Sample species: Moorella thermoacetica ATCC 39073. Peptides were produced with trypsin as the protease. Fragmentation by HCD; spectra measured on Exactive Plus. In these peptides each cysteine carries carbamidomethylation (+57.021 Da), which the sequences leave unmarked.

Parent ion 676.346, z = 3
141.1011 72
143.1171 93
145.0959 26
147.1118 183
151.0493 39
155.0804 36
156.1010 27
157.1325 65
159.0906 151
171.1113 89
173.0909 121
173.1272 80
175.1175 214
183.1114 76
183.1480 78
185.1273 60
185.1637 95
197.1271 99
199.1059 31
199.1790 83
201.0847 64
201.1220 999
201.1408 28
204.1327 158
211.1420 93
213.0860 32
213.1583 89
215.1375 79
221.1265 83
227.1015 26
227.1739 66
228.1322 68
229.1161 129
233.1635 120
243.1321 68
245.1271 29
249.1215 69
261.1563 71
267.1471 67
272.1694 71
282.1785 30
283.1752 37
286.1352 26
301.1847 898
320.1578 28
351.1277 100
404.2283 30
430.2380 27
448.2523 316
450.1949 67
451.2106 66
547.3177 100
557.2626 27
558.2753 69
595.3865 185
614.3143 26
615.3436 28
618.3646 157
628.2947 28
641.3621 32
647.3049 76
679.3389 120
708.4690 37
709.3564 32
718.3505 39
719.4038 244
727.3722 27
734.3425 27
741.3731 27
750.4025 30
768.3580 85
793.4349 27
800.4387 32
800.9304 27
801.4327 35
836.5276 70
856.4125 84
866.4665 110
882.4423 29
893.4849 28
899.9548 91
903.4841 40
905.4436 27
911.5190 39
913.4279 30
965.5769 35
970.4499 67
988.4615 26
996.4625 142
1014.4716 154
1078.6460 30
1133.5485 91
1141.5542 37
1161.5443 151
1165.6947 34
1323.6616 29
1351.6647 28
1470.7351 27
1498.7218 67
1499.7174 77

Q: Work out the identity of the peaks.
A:
internal IG-CO 143.1171
internal TA-CO 145.0959
y1+ 147.1118
internal PG 155.0804
internal IG 171.1113
internal TA 173.0909
a2+ 201.1220
y2+ 204.1327
internal LE-CO 215.1375
internal TF-CO 221.1265
b2+ 229.1161
internal LE 243.1321
internal FP 245.1271
internal TF 249.1215
y3-H2O+ 283.1752
b3+ 286.1352
y3+ 301.1847
internal FTA 320.1578
y4-H2O+ 430.2380
y4+ 448.2523
y5+ 547.3177
b5+ 557.2626
y6+ 618.3646
b7-H2O+ 709.3564
y7+ 719.4038
b7+ 727.3722
b8+ 856.4125
y8+ 866.4665
y17++ 899.9548
b9+ 913.4279
b10-H2O+ 996.4625
b10+ 1014.4716
a11+ 1133.5485
b11+ 1161.5443
y14+ 1470.7351

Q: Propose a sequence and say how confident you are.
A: DIGDRGLEGTFFTAVFPGK (99%)

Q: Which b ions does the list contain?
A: b2, b3, b5, b7, b8, b9, b10 and b11.